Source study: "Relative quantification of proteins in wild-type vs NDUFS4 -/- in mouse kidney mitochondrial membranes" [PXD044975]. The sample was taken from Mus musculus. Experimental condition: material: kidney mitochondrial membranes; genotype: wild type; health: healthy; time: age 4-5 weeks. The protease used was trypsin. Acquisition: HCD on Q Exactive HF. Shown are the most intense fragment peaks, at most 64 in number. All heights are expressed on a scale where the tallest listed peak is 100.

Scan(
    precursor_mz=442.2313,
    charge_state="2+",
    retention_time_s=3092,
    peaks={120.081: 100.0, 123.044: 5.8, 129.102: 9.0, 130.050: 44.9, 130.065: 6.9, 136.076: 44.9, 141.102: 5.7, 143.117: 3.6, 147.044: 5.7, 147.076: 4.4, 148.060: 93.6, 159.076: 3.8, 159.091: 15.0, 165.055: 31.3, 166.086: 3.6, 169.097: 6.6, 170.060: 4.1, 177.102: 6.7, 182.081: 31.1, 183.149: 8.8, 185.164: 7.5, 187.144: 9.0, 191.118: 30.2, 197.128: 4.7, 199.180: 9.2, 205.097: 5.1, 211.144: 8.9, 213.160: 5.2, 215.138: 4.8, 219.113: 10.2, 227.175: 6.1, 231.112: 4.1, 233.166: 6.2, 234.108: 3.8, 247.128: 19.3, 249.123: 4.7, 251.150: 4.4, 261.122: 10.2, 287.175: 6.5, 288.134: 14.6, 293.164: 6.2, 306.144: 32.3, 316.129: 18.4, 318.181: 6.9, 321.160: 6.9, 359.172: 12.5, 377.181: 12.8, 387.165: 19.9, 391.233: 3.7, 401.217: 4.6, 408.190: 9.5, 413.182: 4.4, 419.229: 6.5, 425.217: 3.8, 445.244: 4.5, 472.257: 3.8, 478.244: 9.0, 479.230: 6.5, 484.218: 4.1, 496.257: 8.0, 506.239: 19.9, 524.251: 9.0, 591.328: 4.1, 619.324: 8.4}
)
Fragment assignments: 148.060 -> y1 +E | 247.128 -> y2 +V | 219.113 -> b2 +AF | 377.181 -> b4 +TG | 524.251 -> b5 +F | 130.050 -> y1-H2O | 359.172 -> b4-H2O | 506.239 -> b5-H2O | 619.324 -> b6-H2O | 191.118 -> a2 | 496.257 -> a5 | 159.076 -> internal TG | 177.102 -> internal GF-CO | 185.164 -> internal IV-CO | 205.097 -> internal GF | 213.160 -> internal IV | 231.112 -> internal FT-H2O | 249.123 -> internal FT | 288.134 -> internal FTG-H2O | 306.144 -> internal FTG | 318.181 -> internal GFI | 419.229 -> internal TGFI | 120.081 -> imm(F)
Potential peptides:
#1 AFTGFIVE (confidence 0.98)
Modified residues: none
Chemical formula: C43H62N8O12
Theoretical neutral mass: 882.4487 Da
Precursor error: -0.8 ppm
Explained intensity: 56%
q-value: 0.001
Protein: Medium-chain specific acyl-CoA dehydrogenase, mitochondrial (Acadm, P45952)
Residues: 218-225
Organism: Mus musculus
Neutral mass: 882.448 Da
Order taken from the database: A1-F2, T3-G4